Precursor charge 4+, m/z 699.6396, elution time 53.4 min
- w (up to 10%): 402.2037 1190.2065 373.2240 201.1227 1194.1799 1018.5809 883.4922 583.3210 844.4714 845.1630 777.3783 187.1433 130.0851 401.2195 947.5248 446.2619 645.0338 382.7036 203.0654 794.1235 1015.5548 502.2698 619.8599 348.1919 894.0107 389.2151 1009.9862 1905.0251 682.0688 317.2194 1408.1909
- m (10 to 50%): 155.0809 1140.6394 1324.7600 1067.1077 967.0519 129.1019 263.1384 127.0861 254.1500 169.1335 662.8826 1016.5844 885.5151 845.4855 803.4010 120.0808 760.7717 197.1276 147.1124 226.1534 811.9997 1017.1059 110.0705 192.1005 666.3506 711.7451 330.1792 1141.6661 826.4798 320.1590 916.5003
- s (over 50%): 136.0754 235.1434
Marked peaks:
ion	m/z
y1 +K	147.11
y3 +AV	317.22
y4 +E	446.26
y6 +GY	666.35
y7 +H	803.40
y7^2+	402.20
y8 +L	916.50
y9 +V	1015.55
y12 +PIV	1324.76
y12^2+	662.88
y16^2+	885.52
y17^2+ +Y	967.05
y17^3+	645.03
y18^2+ +V	1016.58
y19^2+ +T	1067.11
y19^3+	711.75
y20^2+ +F	1140.64
y20^3+	760.77
b2 +VY	263.14
b3 +G	320.16
y1-H2O	129.10
y1-NH3	130.09
a2	235.14
internal GP-CO	127.09
internal GP	155.08
internal PV-CO	169.13
internal PV	197.13
internal TV	201.12
internal KP	226.15
internal GPV	254.15
internal VFT-H2O	330.18
internal VFT	348.19
internal GPVF	401.22
immonium H	110.07
immonium F	120.08
immonium Y	136.08
Top candidate: VYGPVFTVYFGLKPIVVLHGYEAVK (firm)
Modified residues: none
Chemical formula: C139H207N29O32
Explained intensity: 78%
Cleavages seen: 15 of 24
Protein: Cytochrome P450 2C18 (CYP2C18, P33260)
Position in protein: 60-84
Organism: Homo sapiens
Residues whose order the peaks leave open: V1-Y2, P4-V5, F10-K13, P14-V16, G20-Y21, A23-V24

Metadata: In terms of species, the sample is from Homo sapiens. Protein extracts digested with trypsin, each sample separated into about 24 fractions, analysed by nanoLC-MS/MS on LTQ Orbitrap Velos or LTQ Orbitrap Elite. Proteolysis: trypsin. Precursors were fragmented using HCD.